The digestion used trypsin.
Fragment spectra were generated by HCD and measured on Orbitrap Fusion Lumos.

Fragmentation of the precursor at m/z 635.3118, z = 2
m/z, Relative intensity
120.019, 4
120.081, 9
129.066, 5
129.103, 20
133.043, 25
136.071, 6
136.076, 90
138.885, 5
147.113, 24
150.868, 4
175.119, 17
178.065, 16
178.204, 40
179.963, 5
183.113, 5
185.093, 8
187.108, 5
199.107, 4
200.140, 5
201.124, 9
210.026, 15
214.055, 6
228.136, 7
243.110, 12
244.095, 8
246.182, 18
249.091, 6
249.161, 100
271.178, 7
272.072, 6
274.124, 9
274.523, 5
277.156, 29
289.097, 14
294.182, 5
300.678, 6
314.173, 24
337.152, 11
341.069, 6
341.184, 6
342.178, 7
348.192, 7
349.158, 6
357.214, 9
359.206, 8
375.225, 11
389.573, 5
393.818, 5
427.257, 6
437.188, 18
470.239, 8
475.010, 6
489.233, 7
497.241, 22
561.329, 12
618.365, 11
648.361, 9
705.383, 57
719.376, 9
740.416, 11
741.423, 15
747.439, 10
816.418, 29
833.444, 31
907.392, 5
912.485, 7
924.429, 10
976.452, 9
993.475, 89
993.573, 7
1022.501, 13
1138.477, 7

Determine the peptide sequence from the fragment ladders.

Precursor record: m/z 635.3118 | charge 2+ | neutral mass 1268.609 Da.

The y series goes from the C-terminus, and its starting value is water plus a proton (19.018):
y1 147.113: +128.095 = K
y2 246.182: +99.069 = V
y3 375.225: +129.043 = E
y5 561.329: +186.104 = a gap consistent with S + V
y6 648.361: +87.032 = S
y7 705.383: +57.022 = G
y8 833.444: +128.061 = Q
y9 993.475: +160.031 = C(+57.02)
What is left from the last y ion to MH+: 276.14 = a gap consistent with L/I + Y

b series, N-terminal residue first, counted from a proton (1.007):
b2 277.156: +276.149 = a gap consistent with L/I + Y
b3 437.188: +160.032 = C(+57.02)

Reading, N- to C-terminus: {276.149}C(cam)QGS{186.104}EVK (unresolved stretches are given as masses).

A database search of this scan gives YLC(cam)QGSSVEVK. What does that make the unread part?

Gap 276.149 -> YL (276.147)
Gap 186.104 -> SV (186.100)
The peptide's calculated mass is 1268.607 Da.

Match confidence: secure, 99%
Peaks accounted for: y1-H2O 129.103, Imm-C(cam) 133.043, Imm-Y 136.076, y1 147.113, internal-SV 187.108, y2 246.182, a2 249.161, internal-LC(cam) 274.124, b2 277.156, internal-C(cam)Q 289.097, y3-H2O 357.214, y3 375.225, b3 437.188, y9 2+ 497.241, y5 561.329, y6 648.361, y7 705.383, y8-NH3 816.418, y8 833.444, y9-NH3 976.452, y9 993.475